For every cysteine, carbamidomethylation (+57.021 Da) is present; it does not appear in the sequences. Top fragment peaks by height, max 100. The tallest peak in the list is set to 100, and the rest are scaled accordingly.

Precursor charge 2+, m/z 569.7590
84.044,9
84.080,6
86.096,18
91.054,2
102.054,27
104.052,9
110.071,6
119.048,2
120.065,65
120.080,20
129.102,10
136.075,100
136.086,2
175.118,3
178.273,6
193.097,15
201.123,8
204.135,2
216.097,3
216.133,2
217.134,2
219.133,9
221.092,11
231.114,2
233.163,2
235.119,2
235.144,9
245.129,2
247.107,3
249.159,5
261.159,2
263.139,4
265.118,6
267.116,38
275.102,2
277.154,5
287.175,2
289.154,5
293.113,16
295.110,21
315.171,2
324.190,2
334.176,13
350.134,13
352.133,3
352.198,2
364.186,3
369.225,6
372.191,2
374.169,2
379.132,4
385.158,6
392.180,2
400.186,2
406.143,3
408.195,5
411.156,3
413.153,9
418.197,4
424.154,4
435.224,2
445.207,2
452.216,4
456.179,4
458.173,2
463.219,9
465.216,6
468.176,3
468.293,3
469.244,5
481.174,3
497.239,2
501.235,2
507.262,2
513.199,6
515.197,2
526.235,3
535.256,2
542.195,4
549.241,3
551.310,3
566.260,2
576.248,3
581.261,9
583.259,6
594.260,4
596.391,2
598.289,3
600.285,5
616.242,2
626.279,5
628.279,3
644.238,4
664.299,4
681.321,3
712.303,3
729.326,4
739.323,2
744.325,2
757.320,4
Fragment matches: 120.065 [y1], 219.133 [y2], 295.110 [b2], 408.195 [b3], 465.216 [b4], 628.279 [b5], 757.320 [b6], 102.054 [y1-H2O], 201.123 [y2-H2O], 364.186 [y3-H2O], 267.116 [a2], 600.285 [a5], 729.326 [a6], 193.097 [internal GY-CO], 221.092 [internal GY], 235.144 [internal YV-CO], 249.159 [internal YL-CO], 263.139 [internal YV], 265.118 [internal YE-CO], 275.102 [internal YE-H2O], 277.154 [internal YL], 293.113 [internal YE], 334.176 [internal YLG], 350.134 [internal GYE], 374.169 [internal EYV-H2O], 392.180 [internal EYV], 456.179 [internal YEY], 463.219 [internal LGYE], 497.239 [internal YLGY], 513.199 [internal GYEY], 84.044 [Imm-E-H2O], 86.096 [Imm-L/I], 104.052 [Imm-M], 136.075 [Imm-Y]
Leading candidate: MYLGYEYVT [0.99]
Molecular formula: C54H75N9O16S; Theoretical neutral mass: 1137.5052 Da; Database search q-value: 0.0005; Source protein: Serotransferrin (TF, P02787); Neutral mass: 1137.503 Da

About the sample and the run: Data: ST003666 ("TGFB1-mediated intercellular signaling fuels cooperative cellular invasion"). The sample derives from Homo sapiens. The sample: material: conditioned medium; strain: follower subpopulation. Proteins were subjected to digestion with trypsin. Spectra from Thermo Orbitrap Fusion Lumos Tribrid, fragmentation method HCD.